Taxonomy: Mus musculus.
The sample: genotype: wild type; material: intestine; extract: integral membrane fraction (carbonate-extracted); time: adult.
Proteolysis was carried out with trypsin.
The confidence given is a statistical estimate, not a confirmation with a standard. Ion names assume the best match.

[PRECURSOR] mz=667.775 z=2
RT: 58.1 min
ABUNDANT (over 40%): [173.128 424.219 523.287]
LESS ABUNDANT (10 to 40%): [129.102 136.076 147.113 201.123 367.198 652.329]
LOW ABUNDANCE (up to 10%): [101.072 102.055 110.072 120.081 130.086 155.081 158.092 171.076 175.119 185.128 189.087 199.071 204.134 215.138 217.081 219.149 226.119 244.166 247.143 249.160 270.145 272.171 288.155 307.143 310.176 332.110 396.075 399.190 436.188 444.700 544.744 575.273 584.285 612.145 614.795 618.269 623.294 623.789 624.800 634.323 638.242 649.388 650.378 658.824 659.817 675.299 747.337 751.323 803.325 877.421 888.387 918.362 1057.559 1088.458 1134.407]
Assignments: y1 +K (147.11) | y2 +Y (310.18) | y3 +G (367.20) | y4 +G (424.22) | y5 +V (523.29) | y6 +E (652.33) | y7 +C(+47.98) (803.33) | b2 +SL (201.12) | b3 +S (288.16) | y1-H2O (129.10) | y1-NH3 (130.09) | y6-H2O (634.32) | b3-H2O (270.15) | b4-H2O (399.19) | a2 (173.13) | int. SE-CO (189.09) | int. SE-H2O (199.07) | int. SE (217.08) | int. SED (332.11) | imm E (102.06) | imm Y (136.08)
Candidates:
- SLSEDC(+47.98)EVGGYK: 0.90
Mods: trioxidation on C6; Calculated mass: 1333.5344 Da; Matched intensity: 74%; Protein: Cytochrome P450 4V2 (Cyp4v2, Q9DBW0); Residues: 401-412; Taxon: Mus musculus